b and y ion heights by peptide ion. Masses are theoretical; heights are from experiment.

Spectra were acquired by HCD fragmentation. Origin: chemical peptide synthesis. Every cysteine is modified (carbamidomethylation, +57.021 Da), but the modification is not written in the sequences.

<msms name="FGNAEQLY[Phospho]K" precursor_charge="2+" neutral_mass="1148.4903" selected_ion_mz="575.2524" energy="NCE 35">
<mz_values>147.113 205.097 319.140 390.142 503.227 631.285 760.328 831.365 945.408 1002.429</mz_values>
<intensity_values>0.28 0.39 0.31 1.00 0.57 0.15 0.27 0.31 0.12 0.30</intensity_values>
<assignment>"y1" "b2" "b3" "y2" "y3" "y4" "y5" "y6" "y7" "y8"</assignment>
</msms>

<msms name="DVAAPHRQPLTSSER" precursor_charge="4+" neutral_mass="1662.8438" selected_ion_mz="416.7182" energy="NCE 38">
<mz_values>175.119 215.103 286.140 304.162 391.194 395.209 404.214 436.565 478.226 537.289 579.273 605.818 637.336 654.344 689.863 692.357 789.410 917.469</mz_values>
<intensity_values>1.00 0.15 0.06 0.13 0.18 0.04 0.14 0.12 0.56 0.35 0.93 0.82 0.05 0.74 0.07 0.11 0.29 0.16</intensity_values>
<assignment>"y1" "b2" "b3" "y2" "y3" "y7++" "y10+++" "y11+++" "y4" "y9++" "y5" "y10++" "b12++" "y11++" "y12++" "y6" "y7" "y8"</assignment>
</msms>

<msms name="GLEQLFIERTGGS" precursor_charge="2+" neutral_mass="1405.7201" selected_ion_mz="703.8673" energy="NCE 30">
<mz_values>106.050 163.071 171.113 300.155 321.140 428.214 433.722 477.242 541.298 554.293 606.284 688.366 719.368 801.451 866.437 979.521 1086.594 1107.579 1187.642 1236.622</mz_values>
<intensity_values>0.02 0.03 0.27 0.17 0.05 0.16 0.02 0.23 0.14 0.01 0.47 0.06 0.52 0.02 1.00 0.36 0.04 0.12 0.01 0.05</intensity_values>
<assignment>"y1" "y2" "b2" "b3" "y4" "b4" "y8++" "y5" "b5" "y10++" "y6" "b6" "y7" "b7" "y8" "y9" "b9" "y10" "b10" "y11"</assignment>
</msms>

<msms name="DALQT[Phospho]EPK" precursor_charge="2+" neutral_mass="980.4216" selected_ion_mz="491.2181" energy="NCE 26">
<mz_values>147.113 187.071 244.166 300.155 341.644 373.208 398.186 554.222 682.281 795.365</mz_values>
<intensity_values>0.09 0.96 0.46 0.36 0.03 0.08 1.00 0.17 0.64 0.83</intensity_values>
<assignment>"y1" "b2" "y2" "b3" "y5++" "y3" "y6++" "y4" "y5" "y6"</assignment>
</msms>

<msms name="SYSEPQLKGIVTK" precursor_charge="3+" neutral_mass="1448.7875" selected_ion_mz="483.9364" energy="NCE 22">
<mz_values>251.103 492.316 556.837 600.353 681.885 983.625</mz_values>
<intensity_values>0.13 0.22 0.03 1.00 0.04 0.02</intensity_values>
<assignment>"b2" "y9++" "y10++" "y11++" "y12++" "y9"</assignment>
</msms>

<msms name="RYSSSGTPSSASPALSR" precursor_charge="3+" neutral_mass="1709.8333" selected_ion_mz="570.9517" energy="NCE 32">
<mz_values>175.119 262.151 272.166 315.682 370.172 375.235 407.204 418.698 446.272 462.215 486.759 494.236 543.325 581.268 584.765 630.357 638.289 701.394 739.337 788.426 875.458 923.422 972.511 1010.454 1081.491 1168.523</mz_values>
<intensity_values>0.05 0.04 0.24 0.07 0.04 0.07 0.02 0.04 0.12 0.02 0.33 0.04 0.83 0.09 0.01 0.54 0.30 0.28 1.00 0.38 0.33 0.05 0.19 0.04 0.03 0.02</intensity_values>
<assignment>"y1" "y2" "y5++" "y6++" "b7++" "y3" "b3" "b8++" "y4" "b9++" "y10++" "b4" "y5" "b5" "b12++" "y6" "b6" "y7" "b7" "y8" "y9" "b9" "y10" "b10" "b11" "b12"</assignment>
</msms>

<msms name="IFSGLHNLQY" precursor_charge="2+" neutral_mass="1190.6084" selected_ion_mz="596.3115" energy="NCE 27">
<mz_values>182.081 261.160 310.140 348.192 385.203 405.213 423.224 441.745 505.775 518.297 537.267 539.769 655.356 674.326 769.399 787.410 844.431 882.483 931.463 1010.542 1078.532</mz_values>
<intensity_values>0.71 0.89 0.18 0.11 0.06 0.02 0.02 0.14 0.18 0.01 0.02 0.03 0.08 0.12 0.24 0.04 0.12 0.46 1.00 0.37 0.28</intensity_values>
<assignment>"y1" "b2" "y2" "b3" "b7++" "b4" "y3" "b8++" "b9++" "b5" "y4" "y9++" "b6" "y5" "b7" "y6" "y7" "b8" "y8" "b9" "y9"</assignment>
</msms>

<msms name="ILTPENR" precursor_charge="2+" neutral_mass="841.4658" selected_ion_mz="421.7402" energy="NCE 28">
<mz_values>175.119 227.175 258.132 289.162 308.656 328.223 418.204 515.257 616.305 729.389</mz_values>
<intensity_values>0.02 0.42 0.22 0.11 0.16 0.09 0.05 0.74 1.00 0.20</intensity_values>
<assignment>"y1" "b2" "y4++" "y2" "y5++" "b3" "y3" "y4" "y5" "y6"</assignment>
</msms>